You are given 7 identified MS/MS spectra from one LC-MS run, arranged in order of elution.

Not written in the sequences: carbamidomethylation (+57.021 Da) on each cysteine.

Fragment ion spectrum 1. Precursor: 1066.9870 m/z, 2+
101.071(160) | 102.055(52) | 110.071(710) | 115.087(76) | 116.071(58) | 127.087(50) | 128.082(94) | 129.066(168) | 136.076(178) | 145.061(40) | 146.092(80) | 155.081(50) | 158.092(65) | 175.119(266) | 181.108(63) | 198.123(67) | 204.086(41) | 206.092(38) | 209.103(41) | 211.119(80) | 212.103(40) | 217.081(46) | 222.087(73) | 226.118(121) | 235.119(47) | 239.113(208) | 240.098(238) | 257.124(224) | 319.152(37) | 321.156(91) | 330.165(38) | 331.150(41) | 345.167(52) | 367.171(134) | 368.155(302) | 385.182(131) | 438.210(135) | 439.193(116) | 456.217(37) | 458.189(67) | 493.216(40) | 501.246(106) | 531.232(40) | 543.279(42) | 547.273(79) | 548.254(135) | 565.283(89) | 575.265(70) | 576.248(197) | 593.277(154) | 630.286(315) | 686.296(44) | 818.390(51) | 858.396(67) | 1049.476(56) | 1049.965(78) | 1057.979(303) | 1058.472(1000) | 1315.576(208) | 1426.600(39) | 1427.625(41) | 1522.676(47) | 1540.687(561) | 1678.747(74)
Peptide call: QQQAHPQPSGSELDEYYR, probability 99%
Monoisotopic mass: 2131.9559 Da
Bond coverage: 9 of 17
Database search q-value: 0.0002
Labelled peaks:
101.071(160) [a1] | 102.055(52) [imm. E] | 110.071(710) [imm. H] | 115.087(76) [unknown] | 116.071(58) [unknown] | 127.087(50) [unknown] | 128.082(94) [unknown] | 129.066(168) [unknown] | 136.076(178) [imm. Y] | 145.061(40) [internal SG] | 146.092(80) [unknown] | 155.081(50) [unknown] | 158.092(65) [y1-NH3] | 175.119(266) [y1] | 181.108(63) [internal AH-CO] | 198.123(67) [internal PQ-CO] | 204.086(41) [unknown] | 206.092(38) [unknown] | 209.103(41) [internal AH] | 211.119(80) [unknown] | 212.103(40) [unknown] | 217.081(46) [internal SE] | 222.087(73) [unknown] | 226.118(121) [internal PQ] | 235.119(47) [internal HP] | 239.113(208) [b2-H2O] | 240.098(238) [b2-NH3] | 257.124(224) [b2] | 319.152(37) [unknown] | 321.156(91) [y2-NH3] | 330.165(38) [internal SEL] | 331.150(41) [unknown] | 345.167(52) [unknown] | 367.171(134) [b3-H2O] | 368.155(302) [b3-NH3] | 385.182(131) [b3] | 438.210(135) [b4-H2O] | 439.193(116) [b4-NH3] | 456.217(37) [b4] | 458.189(67) [internal PSGSE] | 493.216(40) [unknown] | 501.246(106) [y3] | 531.232(40) [unknown] | 543.279(42) [unknown] | 547.273(79) [unknown] | 548.254(135) [unknown] | 565.283(89) [a5] | 575.265(70) [b5-H2O] | 576.248(197) [b5-NH3] | 593.277(154) [b5] | 630.286(315) [y4] | 686.296(44) [unknown] | 818.390(51) [b7] | 858.396(67) [y6] | 1049.476(56) [unknown] | 1049.965(78) [unknown] | 1057.979(303) [precursor-H2O^2] | 1058.472(1000) [precursor-NH3^2] | 1315.576(208) [y11] | 1426.600(39) [y12-NH3] | 1427.625(41) [unknown] | 1522.676(47) [y13-H2O] | 1540.687(561) [y13] | 1678.747(74) [unknown]

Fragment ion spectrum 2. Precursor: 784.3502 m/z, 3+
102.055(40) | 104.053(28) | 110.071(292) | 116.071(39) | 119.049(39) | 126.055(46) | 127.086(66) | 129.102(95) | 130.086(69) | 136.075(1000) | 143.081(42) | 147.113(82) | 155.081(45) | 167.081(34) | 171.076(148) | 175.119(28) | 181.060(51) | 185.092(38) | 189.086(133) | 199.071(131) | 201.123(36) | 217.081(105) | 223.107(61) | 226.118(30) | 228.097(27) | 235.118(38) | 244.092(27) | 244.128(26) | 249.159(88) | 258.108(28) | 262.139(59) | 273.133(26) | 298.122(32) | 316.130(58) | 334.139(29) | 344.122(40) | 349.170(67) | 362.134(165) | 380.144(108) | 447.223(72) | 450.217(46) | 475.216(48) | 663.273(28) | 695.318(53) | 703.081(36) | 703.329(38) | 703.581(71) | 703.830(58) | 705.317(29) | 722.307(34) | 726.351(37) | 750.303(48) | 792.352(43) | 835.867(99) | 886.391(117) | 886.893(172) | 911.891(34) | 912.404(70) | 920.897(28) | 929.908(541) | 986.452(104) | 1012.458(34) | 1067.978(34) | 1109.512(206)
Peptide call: ESYISTSSSYHPSMVGSTTSDK, probability 99%
Monoisotopic mass: 2350.0271 Da
Bond coverage: 14 of 21
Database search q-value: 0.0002
Labelled peaks:
102.055(40) [a1] | 104.053(28) [imm. M] | 110.071(292) [imm. H] | 116.071(39) [unknown] | 119.049(39) [unknown] | 126.055(46) [unknown] | 127.086(66) [unknown] | 129.102(95) [y1-H2O] | 130.086(69) [y1-NH3] | 136.075(1000) [imm. Y] | 143.081(42) [unknown] | 147.113(82) [y1] | 155.081(45) [unknown] | 167.081(34) [internal PS-H2O] | 171.076(148) [unknown] | 175.119(28) [unknown] | 181.060(51) [unknown] | 185.092(38) [internal PS] | 189.086(133) [a2] | 199.071(131) [b2-H2O] | 201.123(36) [internal IS] | 217.081(105) [b2] | 223.107(61) [unknown] | 226.118(30) [unknown] | 228.097(27) [unknown] | 235.118(38) [internal HP] | 244.092(27) [unknown] | 244.128(26) [y2-H2O] | 249.159(88) [unknown] | 258.108(28) [unknown] | 262.139(59) [y2] | 273.133(26) [unknown] | 298.122(32) [internal PSM-H2O] | 316.130(58) [internal PSM] | 334.139(29) [unknown] | 344.122(40) [unknown] | 349.170(67) [y3] | 362.134(165) [b3-H2O] | 380.144(108) [b3] | 447.223(72) [unknown] | 450.217(46) [y4] | 475.216(48) [b4-H2O] | 663.273(28) [unknown] | 695.318(53) [y7] | 703.081(36) [unknown] | 703.329(38) [unknown] | 703.581(71) [unknown] | 703.830(58) [unknown] | 705.317(29) [y13^2] | 722.307(34) [unknown] | 726.351(37) [unknown] | 750.303(48) [unknown] | 792.352(43) [y15^2] | 835.867(99) [y16^2] | 886.391(117) [y17^2] | 886.893(172) [y17^2 13C] | 911.891(34) [unknown] | 912.404(70) [unknown] | 920.897(28) [y18-H2O^2] | 929.908(541) [y18^2] | 986.452(104) [y19^2] | 1012.458(34) [y10] | 1067.978(34) [y20^2] | 1109.512(206) [y11]

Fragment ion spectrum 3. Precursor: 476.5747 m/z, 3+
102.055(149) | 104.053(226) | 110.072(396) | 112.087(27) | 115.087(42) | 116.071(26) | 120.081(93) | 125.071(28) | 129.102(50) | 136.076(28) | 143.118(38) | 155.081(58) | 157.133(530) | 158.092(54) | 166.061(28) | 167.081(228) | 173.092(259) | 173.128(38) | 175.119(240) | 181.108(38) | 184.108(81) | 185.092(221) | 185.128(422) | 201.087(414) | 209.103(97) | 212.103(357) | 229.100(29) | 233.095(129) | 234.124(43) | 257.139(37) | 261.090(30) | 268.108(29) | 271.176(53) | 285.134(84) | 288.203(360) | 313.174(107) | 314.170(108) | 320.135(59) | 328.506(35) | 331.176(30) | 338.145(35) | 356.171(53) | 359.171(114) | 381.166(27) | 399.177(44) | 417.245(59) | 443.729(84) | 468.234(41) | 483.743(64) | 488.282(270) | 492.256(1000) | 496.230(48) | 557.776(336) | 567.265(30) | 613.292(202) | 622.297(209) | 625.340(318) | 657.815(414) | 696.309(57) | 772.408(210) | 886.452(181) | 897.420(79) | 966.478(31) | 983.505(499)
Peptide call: IAEMPNFHAELR, probability 99%
Monoisotopic mass: 1426.7027 Da
Bond coverage: 11 of 11
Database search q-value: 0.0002
Labelled peaks:
102.055(149) [imm. E] | 104.053(226) [imm. M] | 110.072(396) [imm. H] | 112.087(27) [imm. R-NH3] | 115.087(42) [unknown] | 116.071(26) [unknown] | 120.081(93) [imm. F] | 125.071(28) [unknown] | 129.102(50) [unknown] | 136.076(28) [unknown] | 143.118(38) [unknown] | 155.081(58) [unknown] | 157.133(530) [a2] | 158.092(54) [y1-NH3] | 166.061(28) [unknown] | 167.081(228) [unknown] | 173.092(259) [internal AE-CO] | 173.128(38) [unknown] | 175.119(240) [y1] | 181.108(38) [internal HA-CO] | 184.108(81) [internal PN-CO] | 185.092(221) [unknown] | 185.128(422) [b2] | 201.087(414) [internal AE] | 209.103(97) [internal HA] | 212.103(357) [internal PN] | 229.100(29) [internal MP] | 233.095(129) [internal EM-CO] | 234.124(43) [unknown] | 257.139(37) [internal FH-CO] | 261.090(30) [internal EM] | 268.108(29) [unknown] | 271.176(53) [y2-NH3] | 285.134(84) [internal FH] | 288.203(360) [y2] | 313.174(107) [y5^2] | 314.170(108) [b3] | 320.135(59) [internal HAE-H2O] | 328.506(35) [unknown] | 331.176(30) [unknown] | 338.145(35) [internal HAE] | 356.171(53) [internal FHA] | 359.171(114) [internal PNF] | 381.166(27) [unknown] | 399.177(44) [internal NFH] | 417.245(59) [y3] | 443.729(84) [y7^2] | 468.234(41) [unknown] | 483.743(64) [y8-NH3^2] | 488.282(270) [y4] | 492.256(1000) [y8^2] | 496.230(48) [internal PNFH] | 557.776(336) [y9^2] | 567.265(30) [internal PNFHA] | 613.292(202) [y10-H2O^2] | 622.297(209) [y10^2] | 625.340(318) [y5] | 657.815(414) [y11^2] | 696.309(57) [internal PNFHAE] | 772.408(210) [y6] | 886.452(181) [y7] | 897.420(79) [unknown] | 966.478(31) [y8-NH3] | 983.505(499) [y8]

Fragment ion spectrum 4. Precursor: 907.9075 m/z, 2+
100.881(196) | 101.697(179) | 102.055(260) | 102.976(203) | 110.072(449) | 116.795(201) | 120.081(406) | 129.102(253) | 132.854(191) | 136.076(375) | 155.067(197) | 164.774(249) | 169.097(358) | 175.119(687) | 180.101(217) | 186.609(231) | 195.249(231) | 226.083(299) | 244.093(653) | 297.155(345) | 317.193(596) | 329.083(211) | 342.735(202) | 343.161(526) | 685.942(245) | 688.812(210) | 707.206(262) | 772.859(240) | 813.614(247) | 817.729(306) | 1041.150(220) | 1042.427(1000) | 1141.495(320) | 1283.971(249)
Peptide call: ENVLM[Oxidation]AVSCDTFDAAR, probability 90%
Monoisotopic mass: 1813.7975 Da
Bond coverage: 6 of 15
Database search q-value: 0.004
Labelled peaks:
100.881(196) [unknown] | 101.697(179) [unknown] | 102.055(260) [a1] | 102.976(203) [unknown] | 110.072(449) [unknown] | 116.795(201) [unknown] | 120.081(406) [imm. F] | 129.102(253) [unknown] | 132.854(191) [unknown] | 136.076(375) [unknown] | 155.067(197) [unknown] | 164.774(249) [unknown] | 169.097(358) [unknown] | 175.119(687) [y1] | 180.101(217) [unknown] | 186.609(231) [unknown] | 195.249(231) [unknown] | 226.083(299) [b2-H2O] | 244.093(653) [b2] | 297.155(345) [unknown] | 317.193(596) [y3] | 329.083(211) [unknown] | 342.735(202) [unknown] | 343.161(526) [b3] | 685.942(245) [unknown] | 688.812(210) [unknown] | 707.206(262) [unknown] | 772.859(240) [unknown] | 813.614(247) [unknown] | 817.729(306) [unknown] | 1041.150(220) [unknown] | 1042.427(1000) [y9] | 1141.495(320) [y10] | 1283.971(249) [unknown]

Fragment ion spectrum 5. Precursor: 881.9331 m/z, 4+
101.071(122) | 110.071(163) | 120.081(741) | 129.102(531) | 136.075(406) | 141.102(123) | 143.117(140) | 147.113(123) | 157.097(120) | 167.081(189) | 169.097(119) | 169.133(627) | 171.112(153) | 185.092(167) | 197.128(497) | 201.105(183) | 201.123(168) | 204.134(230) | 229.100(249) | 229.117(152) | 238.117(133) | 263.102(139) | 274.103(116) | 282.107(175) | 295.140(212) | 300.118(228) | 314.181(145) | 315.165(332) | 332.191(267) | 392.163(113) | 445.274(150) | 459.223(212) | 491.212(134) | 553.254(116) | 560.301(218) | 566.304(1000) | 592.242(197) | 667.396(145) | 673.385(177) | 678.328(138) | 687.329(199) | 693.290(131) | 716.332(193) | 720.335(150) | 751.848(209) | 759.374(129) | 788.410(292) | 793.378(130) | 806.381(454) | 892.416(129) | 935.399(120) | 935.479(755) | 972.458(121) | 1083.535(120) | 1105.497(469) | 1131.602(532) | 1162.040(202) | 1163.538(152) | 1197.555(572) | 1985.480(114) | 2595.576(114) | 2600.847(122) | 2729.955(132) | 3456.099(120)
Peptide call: AVNQAGHGAPSDPSAAATAKPMYEAPVFDIDIQGK, probability 90%
Monoisotopic mass: 3523.7042 Da
Bond coverage: 16 of 34
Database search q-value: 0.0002
Labelled peaks:
101.071(122) [imm. Q] | 110.071(163) [imm. H] | 120.081(741) [imm. F] | 129.102(531) [y1-H2O] | 136.075(406) [imm. Y] | 141.102(123) [internal AP-CO] | 143.117(140) [a2] | 147.113(123) [y1] | 157.097(120) [internal PS-CO] | 167.081(189) [internal PS-H2O] | 169.097(119) [internal AP] | 169.133(627) [internal PV-CO] | 171.112(153) [b2] | 185.092(167) [internal PS] | 197.128(497) [internal PV] | 201.105(183) [internal PM-CO] | 201.123(168) [internal DI-CO] | 204.134(230) [y2] | 229.100(249) [internal PM] | 229.117(152) [internal DI] | 238.117(133) [unknown] | 263.102(139) [internal FD] | 274.103(116) [unknown] | 282.107(175) [internal PSD-H2O] | 295.140(212) [unknown] | 300.118(228) [internal PSD] | 314.181(145) [y3-H2O] | 315.165(332) [y3-NH3] | 332.191(267) [y3] | 392.163(113) [internal PMY] | 445.274(150) [y4] | 459.223(212) [internal PVFD] | 491.212(134) [internal FDID] | 553.254(116) [b12^2] | 560.301(218) [y5] | 566.304(1000) [y10^2] | 592.242(197) [internal PMYEA] | 667.396(145) [unknown] | 673.385(177) [y6] | 678.328(138) [b7] | 687.329(199) [internal PVFDID] | 693.290(131) [unknown] | 716.332(193) [b16^2] | 720.335(150) [unknown] | 751.848(209) [b17^2] | 759.374(129) [unknown] | 788.410(292) [y7] | 793.378(130) [unknown] | 806.381(454) [b9] | 892.416(129) [unknown] | 935.399(120) [unknown] | 935.479(755) [y8] | 972.458(121) [b11-H2O] | 1083.535(120) [unknown] | 1105.497(469) [b12] | 1131.602(532) [y10] | 1162.040(202) [b24^2] | 1163.538(152) [unknown] | 1197.555(572) [b25^2] | 1985.480(114) [unknown] | 2595.576(114) [unknown] | 2600.847(122) [unknown] | 2729.955(132) [unknown] | 3456.099(120) [unknown]

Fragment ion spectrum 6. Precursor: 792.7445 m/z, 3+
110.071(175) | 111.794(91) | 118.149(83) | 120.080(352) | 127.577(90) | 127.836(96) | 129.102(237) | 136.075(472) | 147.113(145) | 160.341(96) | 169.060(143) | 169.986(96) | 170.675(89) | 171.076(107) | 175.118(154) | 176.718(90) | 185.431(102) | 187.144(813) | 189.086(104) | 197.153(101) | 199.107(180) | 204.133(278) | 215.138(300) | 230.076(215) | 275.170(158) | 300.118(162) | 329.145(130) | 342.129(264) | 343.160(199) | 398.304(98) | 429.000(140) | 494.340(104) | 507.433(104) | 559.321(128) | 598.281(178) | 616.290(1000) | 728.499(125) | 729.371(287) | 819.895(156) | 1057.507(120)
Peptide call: TIEGYVTSELIIDNVIPEDAGK, probability 90%
Monoisotopic mass: 2375.2108 Da
Bond coverage: 7 of 21
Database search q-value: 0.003
Labelled peaks:
110.071(175) [unknown] | 111.794(91) [unknown] | 118.149(83) [unknown] | 120.080(352) [unknown] | 127.577(90) [unknown] | 127.836(96) [unknown] | 129.102(237) [y1-H2O] | 136.075(472) [imm. Y] | 147.113(145) [y1] | 160.341(96) [unknown] | 169.060(143) [unknown] | 169.986(96) [unknown] | 170.675(89) [unknown] | 171.076(107) [internal TS-H2O] | 175.118(154) [unknown] | 176.718(90) [unknown] | 185.431(102) [unknown] | 187.144(813) [a2] | 189.086(104) [internal TS] | 197.153(101) [unknown] | 199.107(180) [unknown] | 204.133(278) [y2] | 215.138(300) [b2] | 230.076(215) [internal DN] | 275.170(158) [y3] | 300.118(162) [unknown] | 329.145(130) [internal DNV] | 342.129(264) [internal PED] | 343.160(199) [internal IDN] | 398.304(98) [unknown] | 429.000(140) [unknown] | 494.340(104) [unknown] | 507.433(104) [unknown] | 559.321(128) [unknown] | 598.281(178) [y6-H2O] | 616.290(1000) [y6] | 728.499(125) [unknown] | 729.371(287) [y7] | 819.895(156) [unknown] | 1057.507(120) [y10]

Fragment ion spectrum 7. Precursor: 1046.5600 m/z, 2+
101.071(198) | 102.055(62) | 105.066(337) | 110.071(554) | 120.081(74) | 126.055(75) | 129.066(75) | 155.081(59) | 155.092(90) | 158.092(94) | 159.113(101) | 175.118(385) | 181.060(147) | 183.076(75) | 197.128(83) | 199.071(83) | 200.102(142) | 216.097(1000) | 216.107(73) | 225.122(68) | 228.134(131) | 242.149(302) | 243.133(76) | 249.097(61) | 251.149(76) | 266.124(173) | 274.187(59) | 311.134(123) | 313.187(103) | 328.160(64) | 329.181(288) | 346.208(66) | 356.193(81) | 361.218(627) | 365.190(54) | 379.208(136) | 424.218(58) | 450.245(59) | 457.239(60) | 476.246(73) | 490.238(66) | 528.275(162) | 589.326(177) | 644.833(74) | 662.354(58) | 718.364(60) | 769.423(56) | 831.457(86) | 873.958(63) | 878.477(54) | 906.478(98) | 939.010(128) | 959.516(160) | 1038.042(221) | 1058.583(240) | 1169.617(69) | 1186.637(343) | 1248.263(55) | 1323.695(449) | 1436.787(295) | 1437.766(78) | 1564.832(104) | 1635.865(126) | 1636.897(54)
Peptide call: SQLQAQLHQVQLELDSVR, probability 99%
Monoisotopic mass: 2091.1073 Da
Bond coverage: 16 of 17
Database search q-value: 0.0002
Labelled peaks:
101.071(198) [imm. Q] | 102.055(62) [imm. E] | 105.066(337) [unknown] | 110.071(554) [imm. H] | 120.081(74) [unknown] | 126.055(75) [unknown] | 129.066(75) [unknown] | 155.081(59) [unknown] | 155.092(90) [unknown] | 158.092(94) [y1-NH3] | 159.113(101) [unknown] | 175.118(385) [y1] | 181.060(147) [unknown] | 183.076(75) [unknown] | 197.128(83) [unknown] | 199.071(83) [b2-NH3] | 200.102(142) [internal QA] | 216.097(1000) [b2] | 216.107(73) [unknown] | 225.122(68) [internal LE-H2O] | 228.134(131) [internal QV] | 242.149(302) [internal QL] | 243.133(76) [internal LE] | 249.097(61) [unknown] | 251.149(76) [internal LH] | 266.124(173) [internal HQ] | 274.187(59) [y2] | 311.134(123) [unknown] | 313.187(103) [internal LQA] | 328.160(64) [internal QAQ] | 329.181(288) [b3] | 346.208(66) [unknown] | 356.193(81) [internal QVQ] | 361.218(627) [y3] | 365.190(54) [internal HQV] | 379.208(136) [internal QLH] | 424.218(58) [unknown] | 450.245(59) [internal AQLH] | 457.239(60) [b4] | 476.246(73) [y4] | 490.238(66) [unknown] | 528.275(162) [b5] | 589.326(177) [y5] | 644.833(74) [unknown] | 662.354(58) [y11^2] | 718.364(60) [y6] | 769.423(56) [b7] | 831.457(86) [y7] | 873.958(63) [y15-NH3^2] | 878.477(54) [a8] | 906.478(98) [b8] | 939.010(128) [y16^2] | 959.516(160) [y8] | 1038.042(221) [precursor-NH3^2] | 1058.583(240) [y9] | 1169.617(69) [y10-NH3] | 1186.637(343) [y10] | 1248.263(55) [unknown] | 1323.695(449) [y11] | 1436.787(295) [y12] | 1437.766(78) [unknown] | 1564.832(104) [y13] | 1635.865(126) [y14] | 1636.897(54) [unknown]

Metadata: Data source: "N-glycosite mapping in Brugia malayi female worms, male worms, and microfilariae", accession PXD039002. The analysed material came from Brugia malayi. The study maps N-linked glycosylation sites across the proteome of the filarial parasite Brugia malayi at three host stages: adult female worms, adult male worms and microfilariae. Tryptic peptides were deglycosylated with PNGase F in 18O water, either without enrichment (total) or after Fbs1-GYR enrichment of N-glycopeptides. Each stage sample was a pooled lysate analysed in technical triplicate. Sample details: material: whole worms; time: adult male; treatment: PNGase F deglycosylation in 18O water; extract: total tryptic peptides (no enrichment). Enzyme used for proteolysis: trypsin. Analysis was carried out on Q Exactive.